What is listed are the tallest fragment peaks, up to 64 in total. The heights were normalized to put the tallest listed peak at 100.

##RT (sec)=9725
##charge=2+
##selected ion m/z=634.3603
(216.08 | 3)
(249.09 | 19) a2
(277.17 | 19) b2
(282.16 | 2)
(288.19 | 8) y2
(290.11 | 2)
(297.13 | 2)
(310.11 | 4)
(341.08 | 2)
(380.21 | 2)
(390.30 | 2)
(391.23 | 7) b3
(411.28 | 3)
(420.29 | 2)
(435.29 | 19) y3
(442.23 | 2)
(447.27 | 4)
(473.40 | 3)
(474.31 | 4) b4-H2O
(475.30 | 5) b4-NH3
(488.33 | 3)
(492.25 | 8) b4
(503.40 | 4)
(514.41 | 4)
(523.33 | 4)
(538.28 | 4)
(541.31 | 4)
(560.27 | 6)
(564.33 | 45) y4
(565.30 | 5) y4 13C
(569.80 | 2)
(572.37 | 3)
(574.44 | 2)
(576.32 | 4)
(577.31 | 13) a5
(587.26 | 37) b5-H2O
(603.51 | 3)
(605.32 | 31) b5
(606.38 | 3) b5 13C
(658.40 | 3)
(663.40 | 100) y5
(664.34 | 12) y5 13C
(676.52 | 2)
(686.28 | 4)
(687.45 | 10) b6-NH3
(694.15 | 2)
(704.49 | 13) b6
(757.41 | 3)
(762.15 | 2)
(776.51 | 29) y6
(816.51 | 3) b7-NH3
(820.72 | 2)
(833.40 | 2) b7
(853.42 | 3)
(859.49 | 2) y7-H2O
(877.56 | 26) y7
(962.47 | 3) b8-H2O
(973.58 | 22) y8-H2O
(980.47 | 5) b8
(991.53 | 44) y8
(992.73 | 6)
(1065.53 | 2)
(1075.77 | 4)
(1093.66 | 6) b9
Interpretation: IYNTLVEFLR [0.99]
PTMs: none
Error: +7.0 ppm
Cleavages seen: 8 of 9
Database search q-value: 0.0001

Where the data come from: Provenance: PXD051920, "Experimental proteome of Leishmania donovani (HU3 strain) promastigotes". Origin (species): Leishmania donovani. Mid-log promastigotes lysed in SDS/urea buffer; S-Trap trypsin digestion or short-run SDS-PAGE in-gel digestion with trypsin or chymotrypsin; C18 desalting; nanoLC (180 min gradient, C18) on LTQ-Orbitrap Velos Pro, top-20 DDA with dynamic exclusion. Experimental condition: strain: HU3; material: promastigote cells; time: mid-logarithmic growth phase; medium: RPMI with 10% fetal bovine serum and hemin. The protease here was trypsin. Instrument used: LTQ Orbitrap Velos. The fragment scans are low resolution (about ±0.5 m/z).